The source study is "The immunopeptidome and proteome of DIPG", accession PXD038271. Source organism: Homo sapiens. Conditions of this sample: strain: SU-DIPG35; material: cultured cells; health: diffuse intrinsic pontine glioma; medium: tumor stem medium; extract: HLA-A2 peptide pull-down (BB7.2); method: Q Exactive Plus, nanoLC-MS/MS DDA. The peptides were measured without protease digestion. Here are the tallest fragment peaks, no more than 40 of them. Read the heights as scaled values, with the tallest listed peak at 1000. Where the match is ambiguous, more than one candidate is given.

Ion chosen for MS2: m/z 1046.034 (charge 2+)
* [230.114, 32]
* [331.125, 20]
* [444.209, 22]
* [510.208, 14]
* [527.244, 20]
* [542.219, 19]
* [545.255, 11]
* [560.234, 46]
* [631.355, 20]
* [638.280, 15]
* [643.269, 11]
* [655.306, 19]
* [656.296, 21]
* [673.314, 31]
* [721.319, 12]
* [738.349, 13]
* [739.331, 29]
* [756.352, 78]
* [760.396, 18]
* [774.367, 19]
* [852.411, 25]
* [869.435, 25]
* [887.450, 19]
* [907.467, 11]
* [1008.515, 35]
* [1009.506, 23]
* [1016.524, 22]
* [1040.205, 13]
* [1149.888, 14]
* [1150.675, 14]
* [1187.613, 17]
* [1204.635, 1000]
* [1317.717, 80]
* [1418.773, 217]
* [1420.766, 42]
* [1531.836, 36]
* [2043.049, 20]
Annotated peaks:
mz,ion
230.114,b2
331.125,int SNE
444.209,int SNEI
542.219,b5-H2O
560.234,b5
631.355,y6
655.306,b6-H2O
656.296,b6-NH3
673.314,b6
756.352,b7-H2O
760.396,y7
774.367,b7
869.435,b8-H2O
887.450,b8
907.467,y8
1008.515,y9
1187.613,y11-NH3
1204.635,y11
1317.717,y12
1418.773,y13
Proposed peptide: TQSNEITIPVTFESRAQLG (prob. 99%)
Chemical formula: C90H147N25O32; Calculated monoisotopic mass: 2090.0644 Da; Intensity explained: 84%; Bonds covered: 9 of 18; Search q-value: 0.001; Species: Homo sapiens; Precursor neutral mass: 2090.053 Da; Residues whose order the peaks leave open: T1-Q2, S3-E5, P9-V10, S14-G19